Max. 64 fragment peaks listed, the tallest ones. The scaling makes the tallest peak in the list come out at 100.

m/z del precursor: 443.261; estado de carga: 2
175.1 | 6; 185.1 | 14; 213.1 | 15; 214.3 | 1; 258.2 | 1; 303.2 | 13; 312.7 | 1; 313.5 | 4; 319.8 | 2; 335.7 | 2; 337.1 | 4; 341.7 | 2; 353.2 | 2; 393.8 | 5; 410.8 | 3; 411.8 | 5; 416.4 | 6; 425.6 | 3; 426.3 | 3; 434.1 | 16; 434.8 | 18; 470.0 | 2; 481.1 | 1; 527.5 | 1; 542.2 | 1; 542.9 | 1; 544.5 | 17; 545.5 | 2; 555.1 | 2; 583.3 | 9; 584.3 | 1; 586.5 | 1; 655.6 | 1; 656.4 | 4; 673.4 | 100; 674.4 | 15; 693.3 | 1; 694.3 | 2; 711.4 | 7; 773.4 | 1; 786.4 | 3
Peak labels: 175.1 is y1 +R, 303.2 is y2 +Q, 416.4 is y3 +L, 544.5 is y4 +Q, 673.4 is y5 +E, 337.1 is y5 2+, 786.4 is y6 +L, 393.8 is y6 2+, 213.1 is b2 +VL, 583.3 is b5 +EQL, 711.4 is b6 +Q, 656.4 is y5-NH3, 694.3 is b6-NH3, 185.1 is a2, 434.1 is parent-H2O 2+, 545.5 is y4 isotope, 584.3 is b5 isotope, 674.4 is y5 isotope
Peptide candidates:
1. VLEQLQR: 0.90
Cleavages seen: 6 of 6; Precursor neutral mass: 884.507 Da

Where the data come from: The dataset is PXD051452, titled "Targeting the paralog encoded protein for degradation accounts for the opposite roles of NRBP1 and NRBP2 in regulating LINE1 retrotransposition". Organism: Homo sapiens. CHAPS lysis, anti-NRBP1/2 or IgG immunoprecipitation on Protein G Dynabeads, 4–12% Bis-Tris gel, in-gel trypsin digestion; nanoLC C18 on LTQ Orbitrap XL (TOP5) or Orbitrap Elite (TOP25), data-dependent acquisition. Experimental condition: strain: MCF-7; material: cells; extract: immunoprecipitate, in-gel trypsin digest. Proteolysis was carried out with trypsin. MS2 resolution: low (0.5 m/z tolerance).